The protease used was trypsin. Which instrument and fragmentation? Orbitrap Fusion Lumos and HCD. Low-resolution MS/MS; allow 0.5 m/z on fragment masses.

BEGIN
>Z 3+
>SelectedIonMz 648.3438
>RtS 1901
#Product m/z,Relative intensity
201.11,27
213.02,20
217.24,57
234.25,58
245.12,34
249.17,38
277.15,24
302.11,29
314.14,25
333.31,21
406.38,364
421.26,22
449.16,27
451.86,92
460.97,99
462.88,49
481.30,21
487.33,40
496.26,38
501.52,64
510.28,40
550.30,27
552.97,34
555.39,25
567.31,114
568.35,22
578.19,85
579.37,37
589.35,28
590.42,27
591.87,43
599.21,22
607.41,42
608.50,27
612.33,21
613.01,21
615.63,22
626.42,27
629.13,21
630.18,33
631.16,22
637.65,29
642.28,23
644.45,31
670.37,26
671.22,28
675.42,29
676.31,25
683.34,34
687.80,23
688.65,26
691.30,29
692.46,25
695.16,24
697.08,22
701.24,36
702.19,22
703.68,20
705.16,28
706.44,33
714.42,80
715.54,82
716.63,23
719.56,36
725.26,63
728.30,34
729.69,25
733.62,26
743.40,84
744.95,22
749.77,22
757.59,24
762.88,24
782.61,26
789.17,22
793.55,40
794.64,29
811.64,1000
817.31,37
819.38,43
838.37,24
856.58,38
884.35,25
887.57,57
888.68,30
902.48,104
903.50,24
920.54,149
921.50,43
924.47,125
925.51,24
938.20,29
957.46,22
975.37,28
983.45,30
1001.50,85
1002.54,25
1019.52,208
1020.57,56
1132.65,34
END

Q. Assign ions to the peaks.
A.
234.25  y2
510.28  y4
567.31  y5
714.42  y6
811.64  y7
406.38  y7++
924.47  y8
277.15  b2
607.41  b5
920.54  b8
460.97  b8++
1019.52  b9
1132.65  b10
589.35  b5-H2O
902.48  b8-H2O
451.86  b8-H2O++
1001.50  b9-H2O
568.35  y5 M+1
921.50  b8 M+1
925.51  y8 M+1
1020.57  b9 M+1

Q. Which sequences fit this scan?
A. LYKTTPDTVIPFGFESK [0.99]

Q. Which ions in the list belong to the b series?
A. b2, b5, b8, b9 and b10.

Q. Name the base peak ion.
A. The signal at m/z 811.64 corresponds to y7, namely the last 7 residues (PFGFESK), charge 1+.

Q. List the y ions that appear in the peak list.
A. y2, y4, y5, y6, y7 and y8.

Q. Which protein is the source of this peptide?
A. Small ribosomal subunit protein eS24 (rps-24, Q1XFY9), residues 47 to 63.